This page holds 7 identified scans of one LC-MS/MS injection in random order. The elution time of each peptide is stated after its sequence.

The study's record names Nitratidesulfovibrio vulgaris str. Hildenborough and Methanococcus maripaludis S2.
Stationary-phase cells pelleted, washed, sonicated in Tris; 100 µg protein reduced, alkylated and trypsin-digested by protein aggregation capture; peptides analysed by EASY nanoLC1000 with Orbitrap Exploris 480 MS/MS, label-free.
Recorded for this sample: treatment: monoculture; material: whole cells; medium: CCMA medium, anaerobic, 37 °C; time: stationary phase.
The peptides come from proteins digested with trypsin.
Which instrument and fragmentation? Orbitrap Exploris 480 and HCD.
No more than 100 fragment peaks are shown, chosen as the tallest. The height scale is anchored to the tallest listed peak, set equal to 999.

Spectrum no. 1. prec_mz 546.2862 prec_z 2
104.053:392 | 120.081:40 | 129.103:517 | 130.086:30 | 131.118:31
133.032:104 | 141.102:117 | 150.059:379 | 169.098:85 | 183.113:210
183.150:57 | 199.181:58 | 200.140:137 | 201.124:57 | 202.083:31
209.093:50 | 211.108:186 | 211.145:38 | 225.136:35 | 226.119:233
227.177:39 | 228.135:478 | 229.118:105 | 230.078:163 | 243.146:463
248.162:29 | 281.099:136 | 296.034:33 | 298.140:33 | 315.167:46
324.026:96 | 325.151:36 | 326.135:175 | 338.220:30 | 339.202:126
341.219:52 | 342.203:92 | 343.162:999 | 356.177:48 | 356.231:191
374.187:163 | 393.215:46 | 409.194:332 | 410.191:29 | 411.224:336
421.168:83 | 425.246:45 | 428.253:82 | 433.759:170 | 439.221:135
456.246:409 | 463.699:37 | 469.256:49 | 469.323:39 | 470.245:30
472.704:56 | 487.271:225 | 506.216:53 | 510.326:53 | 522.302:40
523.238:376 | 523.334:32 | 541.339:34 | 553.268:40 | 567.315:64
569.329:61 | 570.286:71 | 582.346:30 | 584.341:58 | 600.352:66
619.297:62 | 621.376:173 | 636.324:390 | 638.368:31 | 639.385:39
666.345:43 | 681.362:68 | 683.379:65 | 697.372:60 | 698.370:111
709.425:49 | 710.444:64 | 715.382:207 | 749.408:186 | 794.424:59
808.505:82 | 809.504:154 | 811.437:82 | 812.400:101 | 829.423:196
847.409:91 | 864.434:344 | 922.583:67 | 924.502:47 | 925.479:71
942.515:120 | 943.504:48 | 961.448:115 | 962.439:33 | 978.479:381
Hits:
#1 INDLLNKMM (99%)
Labelled peaks: 343.162 [b3+], 228.135 [b2+], 243.146 [NK internal], 456.246 [b4+], 104.053 [immonium M], 636.324 [y5+], 978.479 [y8+], 150.059 [y1+], 523.238 [y4+], 864.434 [y7+], 409.194 [y3+], 487.271 [LNKM internal], 356.231 [LNK internal], 211.108 [b2-NH3+], 749.408 [y6+], 326.135 [b3-NH3+], 230.078 [ND internal], 374.187 [NKM internal], 200.140 [a2+], 281.099 [y2+], 439.221 [b4-NH3+], 942.515 [b8+], 961.448 [y8-NH3+], 229.118 [DL internal], 342.203 [DLL internal], 847.409 [y7-NH3+], 428.253 [a4+], 925.479 [b8-NH3+], 683.379 [b6+], 619.297 [y5-NH3+], 569.329 [b5+], 199.181 [LL-CO internal], 201.124 [DL-CO internal], 506.216 [y4-NH3+], 341.219 [LLN internal], 924.502 [b8-H2O+], 315.167 [a3+], 666.345 [b6-NH3+], 227.177 [LL internal], 325.151 [b3-H2O+], 541.339 [a5+], 202.083 [ND-CO internal]
Eluted at 31.5 min

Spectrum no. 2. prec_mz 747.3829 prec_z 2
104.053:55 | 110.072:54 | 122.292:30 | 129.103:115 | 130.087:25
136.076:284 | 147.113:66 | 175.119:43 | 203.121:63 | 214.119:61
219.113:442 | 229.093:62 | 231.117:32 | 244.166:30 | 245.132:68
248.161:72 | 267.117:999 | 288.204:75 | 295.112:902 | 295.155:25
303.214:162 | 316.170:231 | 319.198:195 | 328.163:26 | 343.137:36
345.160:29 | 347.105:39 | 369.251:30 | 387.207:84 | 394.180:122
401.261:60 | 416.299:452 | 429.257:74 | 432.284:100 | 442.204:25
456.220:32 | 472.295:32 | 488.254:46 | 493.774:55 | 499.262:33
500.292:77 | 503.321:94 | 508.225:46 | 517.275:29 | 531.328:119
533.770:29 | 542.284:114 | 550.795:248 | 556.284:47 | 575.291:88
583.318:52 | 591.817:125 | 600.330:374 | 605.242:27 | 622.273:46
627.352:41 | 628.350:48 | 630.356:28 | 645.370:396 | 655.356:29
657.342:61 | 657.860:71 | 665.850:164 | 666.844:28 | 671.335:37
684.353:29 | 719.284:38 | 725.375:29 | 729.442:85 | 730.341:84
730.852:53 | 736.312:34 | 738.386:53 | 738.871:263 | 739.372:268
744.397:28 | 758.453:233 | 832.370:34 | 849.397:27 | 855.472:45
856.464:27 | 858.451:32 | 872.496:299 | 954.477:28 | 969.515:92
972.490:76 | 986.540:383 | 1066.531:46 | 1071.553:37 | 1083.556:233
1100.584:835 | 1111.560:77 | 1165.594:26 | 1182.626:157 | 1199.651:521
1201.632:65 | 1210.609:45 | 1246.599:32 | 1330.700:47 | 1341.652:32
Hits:
#1 YMVNNNINDIRK (99%)
Labelled peaks: 267.117 [a2+], 295.112 [b2+], 1100.584 [y9+], 1199.651 [y10+], 416.299 [y3+], 645.370 [y5+], 986.540 [y8+], 600.330 [y10++], 872.496 [y7+], 136.076 [immonium Y], 739.372 [p-NH3++ isotope], 738.871 [p-NH3++], 550.795 [y9++], 1083.556 [y9-NH3+], 758.453 [y6+], 665.850 [y11++], 303.214 [y2+], 1182.626 [y10-NH3+], 591.817 [y10-NH3++], 394.180 [b3+], 531.328 [y4+], 129.103 [y1-H2O+], 542.284 [y9-NH3++], 969.515 [y8-NH3+], 147.113 [y1+], 203.121 [MV-CO internal], 229.093 [NN internal], 214.119 [VN internal], 657.342 [y11-NH3++], 493.774 [y8++], 104.053 [immonium M], 1330.700 [y11+], 622.273 [b5+], 508.225 [b4+], 855.472 [y7-NH3+], 719.284 [b6-NH3+], 343.137 [NNN internal], 832.370 [b7-NH3+], 736.312 [b6+], 499.262 [NDIR internal], 456.220 [NNNI internal], 231.117 [MV internal], 345.160 [MVN internal], 849.397 [b7+], 605.242 [b5-NH3+], 328.163 [VNN internal], 442.204 [VNNN internal], 130.087 [y1-NH3+]
Eluted at 16.9 min

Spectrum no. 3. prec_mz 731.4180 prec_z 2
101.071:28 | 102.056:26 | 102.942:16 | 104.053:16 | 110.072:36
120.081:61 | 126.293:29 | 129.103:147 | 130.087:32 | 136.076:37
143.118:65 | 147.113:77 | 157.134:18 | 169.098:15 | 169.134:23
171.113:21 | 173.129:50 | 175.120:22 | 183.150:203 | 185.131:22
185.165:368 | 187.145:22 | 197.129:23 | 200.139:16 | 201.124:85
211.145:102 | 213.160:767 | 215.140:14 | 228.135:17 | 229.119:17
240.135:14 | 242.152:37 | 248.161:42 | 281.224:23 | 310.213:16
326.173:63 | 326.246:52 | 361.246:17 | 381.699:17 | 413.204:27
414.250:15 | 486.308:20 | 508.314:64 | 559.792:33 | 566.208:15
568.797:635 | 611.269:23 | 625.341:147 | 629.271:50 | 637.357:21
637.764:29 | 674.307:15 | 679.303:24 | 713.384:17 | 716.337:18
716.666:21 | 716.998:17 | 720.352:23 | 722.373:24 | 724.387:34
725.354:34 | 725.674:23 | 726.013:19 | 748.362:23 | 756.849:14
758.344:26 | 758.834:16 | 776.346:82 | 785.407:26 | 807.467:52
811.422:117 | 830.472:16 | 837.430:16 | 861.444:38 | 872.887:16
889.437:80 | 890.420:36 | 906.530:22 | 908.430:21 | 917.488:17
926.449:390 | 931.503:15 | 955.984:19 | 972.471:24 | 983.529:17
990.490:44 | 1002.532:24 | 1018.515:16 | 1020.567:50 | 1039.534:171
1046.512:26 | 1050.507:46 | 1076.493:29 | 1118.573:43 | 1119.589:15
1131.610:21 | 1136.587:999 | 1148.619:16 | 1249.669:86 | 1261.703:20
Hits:
#1 LVIPIDSSEFLTK (99%)
Labelled peaks: 1136.587 [y10+], 213.160 [b2+], 568.797 [y10++], 926.449 [y8+], 185.165 [a2+], 183.150 [IP-CO internal], 1039.534 [y9+], 129.103 [y1-H2O+], 625.341 [y11++], 811.422 [y7+], 211.145 [IP internal], 1249.669 [y11+], 201.124 [ID-CO internal], 147.113 [y1+], 508.314 [y4+], 326.173 [PID internal], 120.081 [immonium F], 807.467 [b8-H2O+], 326.246 [b3+], 1118.573 [y10-H2O+], 248.161 [y2+], 724.387 [y6+], 559.792 [y10-H2O++], 130.087 [y1-NH3+], 413.204 [PIDS internal], 102.056 [immonium E], 197.129 [LT-H2O internal], 187.145 [LT-CO internal], 908.430 [y8-H2O+], 637.357 [y5+], 361.246 [y3+], 229.119 [ID internal], 310.213 [VIP internal], 215.140 [LT internal]
Eluted at 37.5 min

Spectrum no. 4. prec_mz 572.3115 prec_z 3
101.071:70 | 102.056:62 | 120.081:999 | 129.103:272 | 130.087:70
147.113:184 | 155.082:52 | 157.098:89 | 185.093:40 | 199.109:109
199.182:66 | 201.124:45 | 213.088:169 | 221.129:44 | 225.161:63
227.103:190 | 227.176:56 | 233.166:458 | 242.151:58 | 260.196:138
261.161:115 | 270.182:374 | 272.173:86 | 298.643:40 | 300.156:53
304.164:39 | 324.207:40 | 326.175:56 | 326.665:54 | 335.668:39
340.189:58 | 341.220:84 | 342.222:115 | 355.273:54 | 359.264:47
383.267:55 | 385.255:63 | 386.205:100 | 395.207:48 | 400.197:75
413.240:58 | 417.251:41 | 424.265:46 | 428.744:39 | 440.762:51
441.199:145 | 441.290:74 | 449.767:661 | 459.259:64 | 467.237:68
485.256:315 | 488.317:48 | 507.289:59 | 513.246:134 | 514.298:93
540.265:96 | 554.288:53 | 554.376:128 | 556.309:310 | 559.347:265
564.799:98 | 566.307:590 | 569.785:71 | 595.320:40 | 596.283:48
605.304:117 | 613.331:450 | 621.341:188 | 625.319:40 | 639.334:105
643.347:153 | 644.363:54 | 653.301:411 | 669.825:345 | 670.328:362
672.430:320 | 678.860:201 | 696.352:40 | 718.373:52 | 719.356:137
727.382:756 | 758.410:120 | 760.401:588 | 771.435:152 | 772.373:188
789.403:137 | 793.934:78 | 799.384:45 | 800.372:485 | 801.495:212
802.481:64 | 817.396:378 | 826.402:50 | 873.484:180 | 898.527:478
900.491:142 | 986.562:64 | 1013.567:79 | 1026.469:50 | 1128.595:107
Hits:
#1 QAQREGFPEIAEVLK (99%)
Labelled peaks: 120.081 [immonium F], 449.767 [y8++], 566.307 [p-H2O+++], 800.372 [b7-NH3+], 898.527 [y8+], 653.301 [b6-NH3+], 817.396 [b7+], 670.328 [b6+], 669.825 [b12-H2O++], 672.430 [y6+], 129.103 [y1-H2O+], 559.347 [y5+], 227.103 [PE internal], 147.113 [y1+], 260.196 [y2+], 719.356 [b13-H2O++], 789.403 [a7+], 513.246 [b9-H2O++], 758.410 [y13++], 605.304 [b11-H2O++], 199.109 [PE-CO internal], 639.334 [PEIAEV internal], 540.265 [PEIAE internal], 514.298 [y9-H2O++], 793.934 [y14++], 400.197 [b7-H2O++], 569.785 [b10-H2O++], 101.071 [a1+], 130.087 [y1-NH3+], 467.237 [b4-NH3+], 102.056 [immonium E], 340.189 [PEI internal], 413.240 [IAEV internal], 326.665 [b6-H2O++], 300.156 [AEV internal], 440.762 [y8-H2O++], 1026.469 [b9-NH3+], 596.283 [b5-NH3+], 359.264 [y3+], 799.384 [b7-H2O+], 298.643 [b5-NH3++], 335.668 [b6++]
Likely interfering peptide: GVLLFGPPGTGK (2+), giving 157.098 [b2+], 270.182 [b3+], 383.267 [b4+], 459.259 [y5+], 556.309 [y6+], 613.331 [y7+], 760.401 [y8+], 873.484 [y9+]
Eluted at 31.2 min

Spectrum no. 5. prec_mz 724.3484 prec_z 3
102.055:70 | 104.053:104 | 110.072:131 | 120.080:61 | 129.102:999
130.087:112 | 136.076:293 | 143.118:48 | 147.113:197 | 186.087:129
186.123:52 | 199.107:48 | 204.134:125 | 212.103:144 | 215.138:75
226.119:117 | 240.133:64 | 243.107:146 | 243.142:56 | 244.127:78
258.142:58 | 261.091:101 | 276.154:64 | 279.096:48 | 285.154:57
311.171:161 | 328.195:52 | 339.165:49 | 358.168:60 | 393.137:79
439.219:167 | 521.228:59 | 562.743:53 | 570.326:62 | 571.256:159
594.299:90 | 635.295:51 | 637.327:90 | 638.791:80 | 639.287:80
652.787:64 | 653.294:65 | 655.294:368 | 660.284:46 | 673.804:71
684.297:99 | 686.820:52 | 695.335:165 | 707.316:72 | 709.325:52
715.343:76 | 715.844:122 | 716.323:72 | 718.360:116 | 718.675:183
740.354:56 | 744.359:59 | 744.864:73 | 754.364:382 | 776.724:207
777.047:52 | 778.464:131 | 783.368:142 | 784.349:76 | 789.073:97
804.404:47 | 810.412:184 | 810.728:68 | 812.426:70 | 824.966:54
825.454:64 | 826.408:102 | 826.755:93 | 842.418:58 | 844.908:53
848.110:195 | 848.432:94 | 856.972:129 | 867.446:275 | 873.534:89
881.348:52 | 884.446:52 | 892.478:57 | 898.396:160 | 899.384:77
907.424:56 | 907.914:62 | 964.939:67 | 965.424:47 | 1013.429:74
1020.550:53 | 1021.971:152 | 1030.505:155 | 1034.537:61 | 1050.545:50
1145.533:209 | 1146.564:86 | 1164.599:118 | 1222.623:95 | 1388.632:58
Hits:
#1 KNDYYVDKDYLVSEYEK (99%)
Labelled peaks: 129.102 [y1-H2O+], 754.364 [y6+], 655.294 [y5+], 136.076 [immonium Y], 867.446 [y7+], 1145.533 [y9+], 147.113 [y1+], 718.675 [p-NH3+++], 439.219 [y3+], 898.396 [b7+], 571.256 [b9++], 1030.505 [y8+], 1021.971 [y16++], 783.368 [b6+], 226.119 [b2-NH3+], 130.087 [y1-NH3+], 684.297 [b5+], 637.327 [y10++], 393.137 [NDY internal], 744.864 [y12++ isotope], 102.055 [immonium E], 964.939 [y15++], 653.294 [b10++ isotope], 652.787 [b10++], 276.154 [y2+], 358.168 [b3+], 521.228 [b4+], 744.359 [y12++], 258.142 [y2-H2O+], 1388.632 [y11+], 907.424 [y14++], 243.142 [b2+], 562.743 [b9-NH3++], 709.325 [b11++]
Eluted at 25.3 min

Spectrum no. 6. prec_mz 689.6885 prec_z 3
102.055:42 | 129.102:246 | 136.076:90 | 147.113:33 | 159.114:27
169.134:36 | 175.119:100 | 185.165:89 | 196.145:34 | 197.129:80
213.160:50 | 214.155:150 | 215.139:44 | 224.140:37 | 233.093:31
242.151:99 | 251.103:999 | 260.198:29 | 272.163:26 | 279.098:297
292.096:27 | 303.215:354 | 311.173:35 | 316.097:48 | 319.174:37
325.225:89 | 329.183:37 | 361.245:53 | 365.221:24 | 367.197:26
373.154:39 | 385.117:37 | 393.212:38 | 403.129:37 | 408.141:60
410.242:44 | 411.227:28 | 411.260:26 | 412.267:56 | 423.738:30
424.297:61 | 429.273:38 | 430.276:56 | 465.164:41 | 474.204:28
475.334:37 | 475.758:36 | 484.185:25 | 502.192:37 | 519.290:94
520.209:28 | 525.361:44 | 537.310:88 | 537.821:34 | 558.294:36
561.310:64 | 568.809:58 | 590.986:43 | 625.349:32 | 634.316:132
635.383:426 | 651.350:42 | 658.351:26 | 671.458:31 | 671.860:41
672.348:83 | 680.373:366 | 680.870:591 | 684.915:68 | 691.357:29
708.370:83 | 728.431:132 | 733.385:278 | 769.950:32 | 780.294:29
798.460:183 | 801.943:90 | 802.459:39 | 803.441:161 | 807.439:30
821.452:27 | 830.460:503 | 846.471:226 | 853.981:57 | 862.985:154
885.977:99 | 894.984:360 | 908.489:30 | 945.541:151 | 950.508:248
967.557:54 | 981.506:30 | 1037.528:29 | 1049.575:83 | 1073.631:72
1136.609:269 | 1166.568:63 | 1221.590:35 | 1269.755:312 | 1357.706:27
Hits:
#1 DYEGM[+15.9949]SVPVKVIVDTDKR (99%)
Labelled peaks: 251.103 [a2+], 830.460 [y15++], 635.383 [y11++], 894.984 [y16++], 303.215 [y2+], 1269.755 [y11+], 279.098 [b2+], 733.385 [y6+], 846.471 [y7+], 798.460 [y15-CH4SO++], 862.985 [y16-CH4SO++], 945.541 [y8+], 728.431 [y13++], 634.316 [y5+], 175.119 [y1+], 885.977 [y16-H2O++], 519.290 [y4+], 801.943 [y14++], 136.076 [immonium Y], 325.225 [PVK internal], 185.165 [VI-CO internal], 708.370 [b13-H2O++], 197.129 [VP internal], 1073.631 [y9+], 684.915 [y12++], 408.141 [b3+], 213.160 [VI internal], 102.055 [immonium E], 651.350 [y17+++], 465.164 [b4+], 169.134 [VP-CO internal], 1221.590 [b11+], 769.950 [y14-CH4SO++], 423.738 [y7++], 780.294 [b7-H2O+], 821.452 [y15-H2O++], 292.096 [GM[+15.9949]S internal], 367.197 [y6++]
Likely interfering peptide: QLSVFLENKSGR (2+), giving 242.151 [b2+], 319.174 [y3+], 329.183 [b3+], 561.310 [y5+], 803.441 [y7+], 950.508 [y8+], 1049.575 [y9+], 1136.609 [y10+]
Eluted at 22.5 min

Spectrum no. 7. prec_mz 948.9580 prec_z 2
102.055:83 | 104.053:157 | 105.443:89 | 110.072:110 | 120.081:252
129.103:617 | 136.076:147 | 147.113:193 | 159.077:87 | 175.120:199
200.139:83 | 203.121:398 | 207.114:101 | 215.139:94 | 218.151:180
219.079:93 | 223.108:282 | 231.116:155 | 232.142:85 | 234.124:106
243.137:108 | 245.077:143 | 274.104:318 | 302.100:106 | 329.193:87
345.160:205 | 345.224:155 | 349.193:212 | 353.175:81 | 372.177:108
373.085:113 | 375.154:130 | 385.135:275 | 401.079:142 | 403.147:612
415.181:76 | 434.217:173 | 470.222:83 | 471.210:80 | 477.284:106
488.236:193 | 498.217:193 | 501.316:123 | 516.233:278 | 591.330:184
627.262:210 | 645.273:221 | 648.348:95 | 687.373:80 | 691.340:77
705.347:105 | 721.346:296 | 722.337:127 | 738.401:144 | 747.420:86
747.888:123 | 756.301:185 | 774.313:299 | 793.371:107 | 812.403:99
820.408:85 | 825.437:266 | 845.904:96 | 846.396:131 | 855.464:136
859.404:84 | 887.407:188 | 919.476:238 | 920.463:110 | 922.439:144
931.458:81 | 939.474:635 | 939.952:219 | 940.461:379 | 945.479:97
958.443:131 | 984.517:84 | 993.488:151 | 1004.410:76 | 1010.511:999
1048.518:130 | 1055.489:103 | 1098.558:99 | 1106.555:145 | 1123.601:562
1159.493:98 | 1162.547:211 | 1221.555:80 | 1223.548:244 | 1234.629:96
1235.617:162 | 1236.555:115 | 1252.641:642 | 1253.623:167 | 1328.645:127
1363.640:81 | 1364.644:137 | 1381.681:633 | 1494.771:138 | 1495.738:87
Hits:
#1 TGDELEELANSFNKMAK (99%)
Labelled peaks: 1010.511 [y9+], 1252.641 [y11+], 939.474 [y8+], 1381.681 [y12+], 129.103 [y1-H2O+], 403.147 [b4+], 1123.601 [y10+], 940.461 [p-H2O++ isotope], 274.104 [b3+], 774.313 [b7+], 516.233 [b5+], 385.135 [b4-H2O+], 825.437 [y7+], 120.081 [immonium F], 645.273 [b6+], 939.952 [p-H2O++], 349.193 [y3+], 627.262 [b6-H2O+], 488.236 [a5+], 498.217 [b5-H2O+], 147.113 [y1+], 887.407 [b8+], 756.301 [b7-H2O+], 591.330 [y5+], 218.151 [y2+], 1235.617 [y11-NH3+], 104.053 [immonium M], 993.488 [y9-NH3+], 1106.555 [y10-NH3+], 922.439 [y8-NH3+], 738.401 [y6+], 245.077 [DE internal], 1494.771 [y13+], 1364.644 [y12-NH3+], 958.443 [b9+], 375.154 [a4+], 747.888 [y13++], 243.137 [EL internal], 372.177 [ELE internal], 302.100 [GDE internal], 477.284 [y4+], 812.403 [y14++], 1234.629 [y11-H2O+], 215.139 [EL-CO internal], 159.077 [b2+], 859.404 [a8+], 200.139 [y2-H2O+], 102.055 [immonium E], 691.340 [y12++], 415.181 [GDEL internal]
Eluted at 38.4 min